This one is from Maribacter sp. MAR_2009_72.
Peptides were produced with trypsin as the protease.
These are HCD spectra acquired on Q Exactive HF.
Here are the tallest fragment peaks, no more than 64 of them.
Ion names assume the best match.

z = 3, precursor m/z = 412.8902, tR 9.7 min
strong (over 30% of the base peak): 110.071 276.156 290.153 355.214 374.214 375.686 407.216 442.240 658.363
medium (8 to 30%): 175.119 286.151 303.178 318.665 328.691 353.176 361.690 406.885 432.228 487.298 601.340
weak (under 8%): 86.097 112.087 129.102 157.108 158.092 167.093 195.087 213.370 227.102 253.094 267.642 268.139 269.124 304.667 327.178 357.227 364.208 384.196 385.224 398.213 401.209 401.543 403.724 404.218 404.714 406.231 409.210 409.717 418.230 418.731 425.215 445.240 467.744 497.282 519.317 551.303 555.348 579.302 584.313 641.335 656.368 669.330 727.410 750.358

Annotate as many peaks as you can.
110.071	immonium H
442.240	b4
658.363	y6
290.153	b5^2+
375.686	b7^2+
407.216	prec-NH3^3+
374.214	y3
175.119	y1
487.298	y4
601.340	y5
318.665	b6^2+
406.885	prec-H2O^3+
432.228	b8^2+
286.151	b2
303.178	y2
86.097	immonium L/I
641.335	y6-NH3
112.087	immonium R-NH3
579.302	b5
551.303	a5
750.358	b7
398.213	y7^2+
157.108	y1-H2O
467.744	b9^2+
385.224	b3
425.215	b4-NH3
167.093	int. GH-CO
158.092	y1-NH3
357.227	a3
584.313	y5-NH3
195.087	int. GH
269.124	b2-NH3
268.139	b2-H2O

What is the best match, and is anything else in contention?
REVGHGNLAQR
Match probability: 0.99
Another precursor seems to contribute: VAHLTGTK, charge 2, m/z 413.74; its peaks: y4 406.231, y5 519.317, y6 656.368, y7 727.410